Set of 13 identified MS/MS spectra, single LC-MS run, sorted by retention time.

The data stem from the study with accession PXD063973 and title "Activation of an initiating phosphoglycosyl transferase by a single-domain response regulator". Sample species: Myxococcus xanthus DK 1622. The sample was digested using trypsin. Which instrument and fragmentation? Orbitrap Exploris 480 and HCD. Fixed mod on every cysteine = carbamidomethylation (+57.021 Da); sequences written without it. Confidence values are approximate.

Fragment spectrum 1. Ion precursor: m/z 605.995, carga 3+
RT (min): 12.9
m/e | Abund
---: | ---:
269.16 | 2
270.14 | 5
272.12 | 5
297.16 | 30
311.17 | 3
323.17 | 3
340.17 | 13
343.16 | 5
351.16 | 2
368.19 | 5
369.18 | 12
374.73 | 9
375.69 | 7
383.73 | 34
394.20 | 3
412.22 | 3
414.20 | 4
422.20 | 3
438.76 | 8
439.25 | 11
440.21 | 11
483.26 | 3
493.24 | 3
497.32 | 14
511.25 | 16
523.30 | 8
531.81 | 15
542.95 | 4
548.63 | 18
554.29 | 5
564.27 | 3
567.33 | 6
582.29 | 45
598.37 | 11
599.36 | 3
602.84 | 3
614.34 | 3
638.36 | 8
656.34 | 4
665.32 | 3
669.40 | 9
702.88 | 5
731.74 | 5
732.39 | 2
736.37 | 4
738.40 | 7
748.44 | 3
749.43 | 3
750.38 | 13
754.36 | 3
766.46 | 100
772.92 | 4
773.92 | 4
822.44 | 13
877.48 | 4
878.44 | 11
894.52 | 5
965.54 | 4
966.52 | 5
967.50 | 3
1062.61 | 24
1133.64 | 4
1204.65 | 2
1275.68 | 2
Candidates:
#1 TAPAAEAAAPAQPATPRPK	very high, 99%
Theoretical neutral mass: 1814.9639 Da; Explained intensity: 74%; Bond coverage: 14 of 18; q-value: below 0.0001; Protein: Ribosomal protein S1 family protein (MXAN_3559, Q1D6H1); Protein's organism: Myxococcus xanthus; Order not shown by the fragments: T1-A2, P16-K19
Peak identities: y7 at 766.46, y7++ at 383.73, int. PAQ at 297.16, y10 at 1062.61, y17+++ at 548.63, int. PAAEAA at 511.25, y10++ at 531.81, y4 at 497.32, y17++ at 822.44, int. PAAE at 369.18, y5 at 598.37, int. PAAEA at 440.21, y8-NH3++ at 439.25, y6 at 669.40, y7-H2O++ at 374.73, y10-NH3++ at 523.30, y13++ at 638.36, y8-H2O++ at 438.76, y15++ at 738.40, y11++ at 567.33, int. AAEA at 343.16, b3 at 270.14, y14++ at 702.88, y8 at 894.52, int. APAQ at 368.19, int. AAE at 272.12, y16++ at 773.92, y9 at 965.54, y11 at 1133.64, b9-H2O at 736.37, y8-NH3 at 877.48, y12++ at 602.84, b8-H2O at 665.32, b9 at 754.36, b5 at 412.22, b5-H2O at 394.20, int. APAA at 311.17, b4-H2O at 323.17, y7-NH3 at 749.43, y7-H2O at 748.44

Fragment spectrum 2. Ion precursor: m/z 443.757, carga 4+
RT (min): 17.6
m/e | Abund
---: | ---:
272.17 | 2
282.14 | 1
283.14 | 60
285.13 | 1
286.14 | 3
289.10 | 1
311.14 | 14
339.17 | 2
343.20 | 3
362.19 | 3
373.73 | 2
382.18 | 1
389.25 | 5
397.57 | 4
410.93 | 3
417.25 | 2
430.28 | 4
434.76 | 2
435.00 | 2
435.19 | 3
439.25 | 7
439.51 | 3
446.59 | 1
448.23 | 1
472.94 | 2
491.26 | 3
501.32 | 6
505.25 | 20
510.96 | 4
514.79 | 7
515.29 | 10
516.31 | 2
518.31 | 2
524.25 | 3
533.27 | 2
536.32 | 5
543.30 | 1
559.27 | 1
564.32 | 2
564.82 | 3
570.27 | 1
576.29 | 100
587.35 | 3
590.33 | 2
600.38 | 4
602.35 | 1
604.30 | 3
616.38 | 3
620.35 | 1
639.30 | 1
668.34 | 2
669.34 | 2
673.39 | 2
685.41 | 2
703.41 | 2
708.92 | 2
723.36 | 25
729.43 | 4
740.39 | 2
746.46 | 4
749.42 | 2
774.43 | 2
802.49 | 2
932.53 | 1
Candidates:
#1 QINADDKLKPIFGGKK	high, 90%
Theoretical neutral mass: 1770.9992 Da; Explained intensity: 13%; Bond coverage: 7 of 15; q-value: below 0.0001; Protein: DNA topoisomerase domain protein (MXAN_1532, Q1DC39); Protein's organism: Myxococcus xanthus; Order not shown by the fragments: Q1-I2, D6-K9, P10-I11, G13-K16
Peak identities: parent-H2O++++ at 439.25, y5 at 536.32, y4 at 389.25, y7-NH3 at 729.43, y14+++ at 510.96, y7 at 746.46, y11+++ at 410.93, parent-NH3++++ at 439.51, b5-H2O at 524.25, b3-NH3 at 339.17, y7++ at 373.73, y13+++ at 472.94, y12++ at 673.39, y13++ at 708.92, b14-H2O++ at 740.39
Probable co-eluting peptide: YFAGCIR [z=2] - b2 at 311.14, b3 at 382.18, y3 at 448.23, y4 at 505.25, y5 at 576.29, y6 at 723.36

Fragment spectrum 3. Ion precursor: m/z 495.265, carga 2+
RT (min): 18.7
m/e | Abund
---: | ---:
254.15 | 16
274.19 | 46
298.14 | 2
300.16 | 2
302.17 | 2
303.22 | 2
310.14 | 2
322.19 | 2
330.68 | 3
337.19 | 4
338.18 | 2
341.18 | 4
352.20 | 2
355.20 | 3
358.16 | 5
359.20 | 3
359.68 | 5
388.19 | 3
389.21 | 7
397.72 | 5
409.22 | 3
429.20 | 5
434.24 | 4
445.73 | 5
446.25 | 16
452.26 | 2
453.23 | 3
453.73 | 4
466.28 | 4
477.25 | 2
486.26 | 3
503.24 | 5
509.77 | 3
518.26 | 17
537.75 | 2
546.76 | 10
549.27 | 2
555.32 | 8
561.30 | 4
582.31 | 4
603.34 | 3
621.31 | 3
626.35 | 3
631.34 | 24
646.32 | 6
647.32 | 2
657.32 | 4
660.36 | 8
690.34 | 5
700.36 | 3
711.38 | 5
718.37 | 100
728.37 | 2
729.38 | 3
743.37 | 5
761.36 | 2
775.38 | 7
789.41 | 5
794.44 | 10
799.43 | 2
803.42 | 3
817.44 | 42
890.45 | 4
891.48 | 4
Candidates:
#1 ATVSLEDVR	very high, 99%
Theoretical neutral mass: 988.5189 Da; Explained intensity: 56%; Bond coverage: 6 of 8; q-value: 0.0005; Protein: Sugar ABC transporter, ATP-binding protein (MXAN_7225, Q1CW85); Protein's organism: Myxococcus xanthus; Order not shown by the fragments: A1-T2, V8-R9
Peak identities: y6 at 718.37, y2 at 274.19, y7 at 817.44, y5 at 631.34, y4 at 518.26, b3-H2O at 254.15, y3 at 389.21, b4-H2O at 341.18, y6-H2O at 700.36, y7++ at 409.22, parent-H2O++ at 486.26, y7-H2O at 799.43
Probable co-eluting peptide: IEDALDNLSDTEGHYKR [z=4] - y2 at 303.22, b3 at 358.16, b4 at 429.20, y3 at 466.28, y4 at 603.34, y5 at 660.36, y7 at 890.45

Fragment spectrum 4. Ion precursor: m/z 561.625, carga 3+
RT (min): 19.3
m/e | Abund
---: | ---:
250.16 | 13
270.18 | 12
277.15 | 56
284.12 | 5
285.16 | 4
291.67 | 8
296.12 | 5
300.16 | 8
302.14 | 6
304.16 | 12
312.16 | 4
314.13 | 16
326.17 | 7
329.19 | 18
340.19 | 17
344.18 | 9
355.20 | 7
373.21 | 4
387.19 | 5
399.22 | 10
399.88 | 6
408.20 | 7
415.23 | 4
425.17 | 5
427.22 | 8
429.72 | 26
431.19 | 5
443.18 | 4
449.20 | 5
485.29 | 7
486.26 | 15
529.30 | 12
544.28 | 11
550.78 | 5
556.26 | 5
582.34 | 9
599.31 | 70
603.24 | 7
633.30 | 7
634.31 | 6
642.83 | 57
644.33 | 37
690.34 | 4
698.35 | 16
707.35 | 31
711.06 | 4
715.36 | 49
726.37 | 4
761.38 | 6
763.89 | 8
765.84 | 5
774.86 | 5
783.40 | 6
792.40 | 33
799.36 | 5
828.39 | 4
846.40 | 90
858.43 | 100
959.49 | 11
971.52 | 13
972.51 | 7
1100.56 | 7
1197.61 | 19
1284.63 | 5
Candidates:
#1 VGLESPELPAEKEER	very high, 99%
Theoretical neutral mass: 1681.8523 Da; Explained intensity: 54%; Bond coverage: 11 of 14; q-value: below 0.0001; Protein: Carbamoyl phosphate synthase large chain (carB, Q1D6Y8); Protein's organism: Myxococcus xanthus; Order not shown by the fragments: E11-E13, E14-R15
Peak identities: y7 at 858.43, y10++ at 599.31, y11++ at 642.83, y14++ at 792.40, y12++ at 707.35, y7++ at 429.72, y10 at 1197.61, int. PEL at 340.19, y12-H2O++ at 698.35, int. ESP at 314.13, b5 at 486.26, y8 at 971.52, y2 at 304.16, b3 at 270.18, y4-NH3 at 544.28, b4 at 399.22, y13++ at 763.89, int. GLE at 300.16, int. LESP at 427.22, y9 at 1100.56, y6 at 761.38, y11-NH3++ at 634.31, y14-H2O++ at 783.40, y9++ at 550.78, int. EKE at 387.19, int. ESP-H2O at 296.12, y5 at 690.34, int. ESPE at 443.18

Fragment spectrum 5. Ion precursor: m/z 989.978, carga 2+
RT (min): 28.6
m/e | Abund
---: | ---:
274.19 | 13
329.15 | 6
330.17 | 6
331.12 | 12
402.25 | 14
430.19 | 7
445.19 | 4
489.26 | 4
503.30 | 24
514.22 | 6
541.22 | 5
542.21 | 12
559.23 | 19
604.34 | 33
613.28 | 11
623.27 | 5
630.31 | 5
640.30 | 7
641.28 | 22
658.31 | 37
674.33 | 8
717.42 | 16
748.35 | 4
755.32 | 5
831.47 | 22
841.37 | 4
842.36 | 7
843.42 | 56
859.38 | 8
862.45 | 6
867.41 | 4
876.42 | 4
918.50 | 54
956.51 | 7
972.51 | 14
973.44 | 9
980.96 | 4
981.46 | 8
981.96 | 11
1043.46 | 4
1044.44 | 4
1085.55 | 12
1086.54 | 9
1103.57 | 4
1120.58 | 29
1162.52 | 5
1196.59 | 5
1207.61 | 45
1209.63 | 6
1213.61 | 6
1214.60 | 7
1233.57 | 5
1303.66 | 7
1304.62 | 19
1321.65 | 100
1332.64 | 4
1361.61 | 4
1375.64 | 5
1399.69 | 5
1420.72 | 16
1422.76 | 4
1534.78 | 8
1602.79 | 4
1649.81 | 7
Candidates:
#1 DLTDNVNSMASNLTTQVR	very high, 99%
Theoretical neutral mass: 1977.9426 Da; Explained intensity: 75%; Bond coverage: 13 of 17; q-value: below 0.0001; Protein: histidine kinase (MXAN_0712, Q1DEE3); Protein's organism: Myxococcus xanthus; Order not shown by the fragments: D1-T3, M9-A10, V17-R18
Peak identities: y12 at 1321.65, y8 at 918.50, y11 at 1207.61, b6 at 658.31, y5 at 604.34, y10 at 1120.58, y4 at 503.30, y7 at 831.47, b6-NH3 at 641.28, b5 at 559.23, y12-NH3 at 1304.62, y13 at 1420.72, y6 at 717.42, y9-NH3 at 972.51, y3 at 402.25, y2 at 274.19, b5-NH3 at 542.21, int. TDN at 331.12, parent-NH3++ M+1 at 981.96, b8 at 859.38, y14 at 1534.78, parent-NH3++ at 981.46, b8-NH3 at 842.36, y15 at 1649.81, b6-H2O at 640.30, int. TDNV at 430.19, y12-H2O at 1303.66, b3 at 330.17, int. DNV at 329.15, b7-NH3 at 755.32, b5-H2O at 541.22, a6 at 630.31, b4 at 445.19, y10-NH3 at 1103.57, b8-H2O at 841.37, b10-H2O at 1043.46, y16-NH3++ at 867.41

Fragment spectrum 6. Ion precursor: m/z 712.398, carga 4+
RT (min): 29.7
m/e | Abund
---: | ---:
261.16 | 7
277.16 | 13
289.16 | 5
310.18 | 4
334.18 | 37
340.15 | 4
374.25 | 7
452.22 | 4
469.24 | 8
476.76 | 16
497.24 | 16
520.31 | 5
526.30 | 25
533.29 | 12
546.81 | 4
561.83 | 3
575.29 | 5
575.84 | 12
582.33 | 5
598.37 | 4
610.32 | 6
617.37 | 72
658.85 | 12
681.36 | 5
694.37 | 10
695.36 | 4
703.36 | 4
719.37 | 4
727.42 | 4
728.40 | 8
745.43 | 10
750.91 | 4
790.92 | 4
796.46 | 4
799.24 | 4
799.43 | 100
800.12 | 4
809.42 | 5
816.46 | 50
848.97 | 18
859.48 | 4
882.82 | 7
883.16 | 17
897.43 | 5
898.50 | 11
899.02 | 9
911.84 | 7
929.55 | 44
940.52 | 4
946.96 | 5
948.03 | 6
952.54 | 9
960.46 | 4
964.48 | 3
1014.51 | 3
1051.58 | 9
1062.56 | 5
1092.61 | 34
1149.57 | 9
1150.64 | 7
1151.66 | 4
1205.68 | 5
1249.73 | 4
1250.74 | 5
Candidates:
#1 LSAERPGLQVVVPLAPTIDREEITSR	high, 90%
Theoretical neutral mass: 2845.5662 Da; Explained intensity: 40%; Bond coverage: 10 of 25; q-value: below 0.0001; Protein: Lipid-A-disaccharide synthase (lpxB, Q1D393); Protein's organism: Myxococcus xanthus; Order not shown by the fragments: A3-Q9, T17-R26
Peak identities: y14++ at 799.43, b10++ at 526.30, y15++ at 848.97, y24+++ M+1 at 883.16, b9++ at 476.76, y11++ at 658.85, y14+++ at 533.29, b11++ at 575.84, y16++ at 898.50, y12++ at 694.37, b10 at 1051.58, b9 at 952.54, b11 at 1150.64, y25+++ at 911.84, y24+++ at 882.82, y10++ at 610.32, y17++ at 948.03, b12 M+1 at 1250.74, y13++ at 750.91, y14-NH3++ at 790.92, b12 at 1249.73
Probable co-eluting peptide: GYLYIAQPPLYK [z=2] - y2 at 310.18, b3 at 334.18, b4 at 497.24, y4 at 520.31, y5 at 617.37, b6 at 681.36, y6 at 745.43, b7 at 809.42, y7 at 816.46, y8 at 929.55, y9 at 1092.61

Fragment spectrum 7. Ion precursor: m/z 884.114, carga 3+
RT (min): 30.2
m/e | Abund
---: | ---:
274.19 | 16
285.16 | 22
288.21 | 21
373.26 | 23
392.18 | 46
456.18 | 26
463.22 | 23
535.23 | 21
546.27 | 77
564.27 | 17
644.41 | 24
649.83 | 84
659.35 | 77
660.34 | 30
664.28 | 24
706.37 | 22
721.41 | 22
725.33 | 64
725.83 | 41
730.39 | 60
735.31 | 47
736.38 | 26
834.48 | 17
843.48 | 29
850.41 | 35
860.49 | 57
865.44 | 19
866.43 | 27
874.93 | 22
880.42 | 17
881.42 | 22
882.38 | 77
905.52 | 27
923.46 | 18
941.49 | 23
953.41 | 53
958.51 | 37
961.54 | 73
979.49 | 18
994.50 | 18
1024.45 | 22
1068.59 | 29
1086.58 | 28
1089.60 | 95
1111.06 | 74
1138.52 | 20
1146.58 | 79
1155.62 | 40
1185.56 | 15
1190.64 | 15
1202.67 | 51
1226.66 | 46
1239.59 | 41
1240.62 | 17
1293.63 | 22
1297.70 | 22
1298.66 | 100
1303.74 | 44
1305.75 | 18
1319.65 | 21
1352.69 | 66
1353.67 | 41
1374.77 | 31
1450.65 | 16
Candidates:
#1 GTTVAGQSITHGELPDGADLALGQWR	high, 90%
Theoretical neutral mass: 2649.3147 Da; Explained intensity: 35%; Bond coverage: 10 of 25; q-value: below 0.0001; Protein: Sigma-54 dependent transcriptional regulator, Fis family (MXAN_2501, Q1D9F3); Protein's organism: Myxococcus xanthus; Order not shown by the fragments: G1-V4, G6-E13, P15-D16, G17-A18, G23-R26
Peak identities: y12 at 1298.66, y12++ at 649.83, y22++ at 1146.58, y4 at 546.27, y5 at 659.35, y21++ at 1111.06, b14 at 1352.69, y6 at 730.39, b13 at 1239.59, y8 at 958.51, y7 at 843.48, y10 at 1086.58, int. PDGAD at 456.18, y8-NH3 at 941.49, y13++ at 706.37
Probable co-eluting peptide: DLYATLQTSEGTIVVR [z=2] - y2 at 274.19, y3 at 373.26, b3 at 392.18, b4 at 463.22, b5 at 564.27, y6 at 644.41, y8 at 860.49, y9 at 961.54, y10 at 1089.60, y11 at 1202.67, y13 at 1374.77

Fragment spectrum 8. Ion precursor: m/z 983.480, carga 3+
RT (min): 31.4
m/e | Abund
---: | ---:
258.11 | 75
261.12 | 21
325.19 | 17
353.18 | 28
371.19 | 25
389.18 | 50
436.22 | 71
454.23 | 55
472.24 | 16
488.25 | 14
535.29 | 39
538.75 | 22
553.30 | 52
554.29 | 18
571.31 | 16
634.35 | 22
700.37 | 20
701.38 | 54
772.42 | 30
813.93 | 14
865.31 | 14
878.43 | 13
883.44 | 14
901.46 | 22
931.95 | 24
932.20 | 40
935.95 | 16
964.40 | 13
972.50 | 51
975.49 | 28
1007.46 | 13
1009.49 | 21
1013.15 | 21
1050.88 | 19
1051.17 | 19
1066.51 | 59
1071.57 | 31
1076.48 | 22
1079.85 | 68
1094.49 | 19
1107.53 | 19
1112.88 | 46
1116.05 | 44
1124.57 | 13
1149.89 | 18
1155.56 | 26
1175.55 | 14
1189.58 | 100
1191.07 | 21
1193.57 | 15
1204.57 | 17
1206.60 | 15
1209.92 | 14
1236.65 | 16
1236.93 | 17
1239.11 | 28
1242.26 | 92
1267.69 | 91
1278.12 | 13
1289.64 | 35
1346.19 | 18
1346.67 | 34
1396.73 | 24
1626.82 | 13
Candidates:
#1 EQLTVFVNFDETEEPVVAEAPKEEAK	very high, 99%
Theoretical neutral mass: 2947.4339 Da; Explained intensity: 52%; Bond coverage: 17 of 25; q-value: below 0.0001; Protein: DNA-directed RNA polymerase subunit alpha (rpoA, Q1D748); Protein's organism: Myxococcus xanthus; Order not shown by the fragments: E1-Q2, T12-E13, P15-V16, P21-K26
Peak identities: y21++ at 1189.58, y12 at 1267.69, b2 at 258.11, y19++ at 1066.51, b4-H2O at 454.23, y6 at 701.38, b5-H2O at 553.30, y9 at 972.50, y20++ at 1116.05, y23++ at 1289.64, y10 at 1071.57, y7 at 772.42, b3-H2O at 353.18, y22++ at 1239.11, b3 at 371.19, y13 at 1396.73, y12++ at 634.35, y8 at 901.46, y18++ at 1009.49, b6-H2O at 700.37, y20-NH3++ at 1107.53, y24++ at 1346.19, y17++ at 935.95, b4 at 472.24, b5 at 571.31, b10 at 1193.57, y15++ at 813.93, y15 at 1626.82, y16++ at 878.43

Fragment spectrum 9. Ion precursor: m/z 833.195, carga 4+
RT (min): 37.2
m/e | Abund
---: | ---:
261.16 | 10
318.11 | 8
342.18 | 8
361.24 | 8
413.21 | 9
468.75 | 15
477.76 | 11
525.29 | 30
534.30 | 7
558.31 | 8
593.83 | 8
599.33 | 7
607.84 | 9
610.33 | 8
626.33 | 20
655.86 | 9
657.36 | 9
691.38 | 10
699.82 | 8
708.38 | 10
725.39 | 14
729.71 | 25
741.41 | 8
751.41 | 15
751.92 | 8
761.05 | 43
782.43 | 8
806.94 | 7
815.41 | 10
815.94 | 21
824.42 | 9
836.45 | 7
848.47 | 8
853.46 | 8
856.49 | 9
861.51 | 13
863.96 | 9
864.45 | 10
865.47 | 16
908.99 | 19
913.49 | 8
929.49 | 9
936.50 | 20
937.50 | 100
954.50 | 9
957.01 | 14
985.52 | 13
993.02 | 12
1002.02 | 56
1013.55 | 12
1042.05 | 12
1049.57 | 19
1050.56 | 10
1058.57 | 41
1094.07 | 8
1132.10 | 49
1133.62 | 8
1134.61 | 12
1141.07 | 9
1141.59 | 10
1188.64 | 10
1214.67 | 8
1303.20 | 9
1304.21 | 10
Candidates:
#1 NVQANVVGATIFLEGSVESQQDLQKAELITK	very high, 99%
Theoretical neutral mass: 3328.7514 Da; Explained intensity: 53%; Bond coverage: 16 of 30; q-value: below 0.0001; Protein: Protein transporter, outer bacterial membrane secretin (Secretin) family (MXAN_3106, Q1D7R4); Protein's organism: Myxococcus xanthus; Order not shown by the fragments: N1-Q3, N5-V6, S19-L28, I29-K31
Peak identities: y17++ at 937.50, y18++ at 1002.02, y20++ at 1132.10, y19++ at 1058.57, y14++ at 815.94, b10-H2O at 936.50, b6 at 626.33, y16++ at 908.99, b11-H2O at 1049.57, y15++ at 865.47, y13++ at 751.41, b7 at 725.39, y18-H2O++ at 993.02, b11-NH3 at 1050.56, y21++ at 1188.64, int. IF at 261.16, b4 at 413.21, y24++ at 1303.20, b10 at 954.50, b9 at 853.46, b12 at 1214.67, b8 at 782.43, b3 at 342.18, y3 at 361.24, y14-H2O++ at 806.94

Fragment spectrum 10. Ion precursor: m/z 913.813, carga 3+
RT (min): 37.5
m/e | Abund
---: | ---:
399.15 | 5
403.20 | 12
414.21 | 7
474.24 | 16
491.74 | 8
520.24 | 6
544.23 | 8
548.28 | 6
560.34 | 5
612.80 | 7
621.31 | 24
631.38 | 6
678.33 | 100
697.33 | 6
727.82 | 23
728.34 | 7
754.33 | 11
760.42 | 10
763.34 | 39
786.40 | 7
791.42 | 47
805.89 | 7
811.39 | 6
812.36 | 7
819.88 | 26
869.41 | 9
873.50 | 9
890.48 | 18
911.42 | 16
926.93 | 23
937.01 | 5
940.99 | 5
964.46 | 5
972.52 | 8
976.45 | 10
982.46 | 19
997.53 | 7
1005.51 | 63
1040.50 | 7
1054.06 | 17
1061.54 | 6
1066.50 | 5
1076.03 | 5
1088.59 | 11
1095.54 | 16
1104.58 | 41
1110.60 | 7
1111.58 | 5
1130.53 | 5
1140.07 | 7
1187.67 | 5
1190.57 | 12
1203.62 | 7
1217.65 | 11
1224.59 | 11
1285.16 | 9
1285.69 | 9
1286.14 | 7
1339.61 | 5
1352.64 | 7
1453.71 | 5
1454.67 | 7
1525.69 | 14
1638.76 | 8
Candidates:
#1 AVYDAIYAATREEVVSQLEAGGSVLK	high, 90%
Theoretical neutral mass: 2738.4127 Da; Explained intensity: 13%; Bond coverage: 13 of 25; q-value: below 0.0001; Protein: SNF2/helicase domain protein (MXAN_2258, Q1DA44); Protein's organism: Myxococcus xanthus; Order not shown by the fragments: A1-V2, D4-A5, A9-E13, S16-Q17, G21-K26
Peak identities: y20++ at 1054.06, y11 at 1088.59, y8 at 760.42, y9 at 873.50, y24++ at 1285.16, y19++ at 972.52, y23++ at 1203.62, y21++ at 1110.60, b5 at 520.24, y7 at 631.38, b13 at 1453.71, y12 at 1187.67, y18++ at 937.01, y6 at 560.34
Probable co-eluting peptide: ERQPGEDVALEDDALVDVLGFANNR [z=3] - y3 at 403.20, b3 at 414.21, y4 at 474.24, y5 at 621.31, y6 at 678.33, b6 at 697.33, y7 at 791.42, b7 at 812.36, b8 at 911.42, b9 at 982.46, y9 at 1005.51, b10 at 1095.54, y10 at 1104.58, b11 at 1224.59, b12 at 1339.61, b14 at 1525.69, b15 at 1638.76

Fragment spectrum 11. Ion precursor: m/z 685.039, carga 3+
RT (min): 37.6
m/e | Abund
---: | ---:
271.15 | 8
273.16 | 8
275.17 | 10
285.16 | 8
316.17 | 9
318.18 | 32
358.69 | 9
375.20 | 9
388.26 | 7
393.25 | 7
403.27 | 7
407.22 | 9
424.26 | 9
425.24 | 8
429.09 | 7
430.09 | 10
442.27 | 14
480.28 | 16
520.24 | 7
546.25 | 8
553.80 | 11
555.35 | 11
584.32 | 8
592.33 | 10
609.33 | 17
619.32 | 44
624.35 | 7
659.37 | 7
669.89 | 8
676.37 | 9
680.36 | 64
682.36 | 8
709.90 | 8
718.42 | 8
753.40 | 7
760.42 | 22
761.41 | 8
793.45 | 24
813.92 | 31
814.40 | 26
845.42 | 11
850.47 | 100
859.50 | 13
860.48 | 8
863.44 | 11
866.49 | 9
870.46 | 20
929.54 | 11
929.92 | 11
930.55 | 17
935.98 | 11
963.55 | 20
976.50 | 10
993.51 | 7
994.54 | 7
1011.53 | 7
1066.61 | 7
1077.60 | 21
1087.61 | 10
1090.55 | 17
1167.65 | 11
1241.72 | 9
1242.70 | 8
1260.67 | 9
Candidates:
#1 VAFISGGSSGINLGIAESFVK	very high, 99%
Theoretical neutral mass: 2052.0892 Da; Explained intensity: 41%; Bond coverage: 11 of 20; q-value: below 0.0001; Protein: Oxidoreductase, short chain dehydrogenase/reductase family (MXAN_5838, Q1D048); Protein's organism: Myxococcus xanthus; Order not shown by the fragments: V1-F3, I4-S9, F19-K21
Peak identities: y8 at 850.47, y6 at 680.36, b3 at 318.18, y7 at 793.45, y10 at 1077.60, y9 at 963.55, y5 at 609.33, b12 at 1090.55, y4 at 480.28, b10-H2O at 845.42, b10 at 863.44, b11 at 976.50, b14 at 1260.67, int. GIN at 285.16, y12++ at 624.35, y3 at 393.25
Probable co-eluting peptide: RTDFVPPPTLAVTEELLR [z=3] - b5 at 619.32, y5 at 659.37, y6 at 760.42, b9 at 1011.53

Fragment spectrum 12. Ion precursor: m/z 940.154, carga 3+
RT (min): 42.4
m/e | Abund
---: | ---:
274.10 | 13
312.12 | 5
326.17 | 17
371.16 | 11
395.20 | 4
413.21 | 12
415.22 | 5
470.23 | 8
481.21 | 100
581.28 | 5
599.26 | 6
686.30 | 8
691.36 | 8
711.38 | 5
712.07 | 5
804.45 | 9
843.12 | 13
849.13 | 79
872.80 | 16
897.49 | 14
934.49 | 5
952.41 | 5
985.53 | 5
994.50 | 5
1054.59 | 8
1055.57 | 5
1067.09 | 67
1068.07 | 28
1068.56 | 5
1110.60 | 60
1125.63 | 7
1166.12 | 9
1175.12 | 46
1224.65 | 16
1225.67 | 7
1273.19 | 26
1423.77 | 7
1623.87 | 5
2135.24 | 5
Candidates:
#1 SDAPVESPLEGLAEANLAHLLSEQLSK	high, 90%
Theoretical neutral mass: 2817.4396 Da; Explained intensity: 69%; Bond coverage: 13 of 26; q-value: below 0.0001; Protein: Non-ribosomal peptide synthase/polyketide synthase (MXAN_4299, Q1D4E9); Protein's organism: Myxococcus xanthus; Order not shown by the fragments: S1-D2, P8-E10, G11-L12, A13-E14, A15-L17, H19-L20, S22-K27
Peak identities: y24+++ at 849.13, y20++ at 1067.09, y21++ at 1110.60, y22++ at 1175.12, y24++ at 1273.19, int. PVE at 326.17, y23++ at 1224.65, y25+++ at 872.80, y17++ at 897.49, b3 at 274.10, int. PVES at 413.21, b4 at 371.16, y22-H2O++ at 1166.12, y7 at 804.45, b5 at 470.23, y6 at 691.36, b7 at 686.30, y9 at 1054.59, y10 at 1125.63, y13 at 1423.77, b6 at 599.26, y15 at 1623.87, parent-NH3+++ at 934.49

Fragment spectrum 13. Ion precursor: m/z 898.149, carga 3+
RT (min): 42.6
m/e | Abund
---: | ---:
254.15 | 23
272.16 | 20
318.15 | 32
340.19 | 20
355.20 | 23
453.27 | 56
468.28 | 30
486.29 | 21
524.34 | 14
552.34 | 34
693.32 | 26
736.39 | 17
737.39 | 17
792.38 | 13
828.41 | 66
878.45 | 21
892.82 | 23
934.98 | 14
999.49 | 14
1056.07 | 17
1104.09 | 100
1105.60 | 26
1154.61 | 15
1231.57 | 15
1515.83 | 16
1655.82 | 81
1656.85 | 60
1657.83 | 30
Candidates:
#1 LGTLTPLELVPTLLCAHAVPEEYR	high, 90%
Theoretical neutral mass: 2691.4306 Da; Explained intensity: 60%; Bond coverage: 6 of 23; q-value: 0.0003; Protein: Imidazolonepropionase (hutI, Q1D4A5); Protein's organism: Myxococcus xanthus; Order not shown by the fragments: L1-T3, P6-V10, P11-L14, C15-V19, P20-R24
Peak identities: y19++ at 1104.09, y14 at 1655.82, y14++ at 828.41, int. PLEL at 453.27, int. PLELV at 552.34, b5-H2O at 468.28, y5 at 693.32, b3-H2O at 254.15, b5 at 486.29, b3 at 272.16, int. PLE at 340.19, y10 at 1231.57, y20++ at 1154.61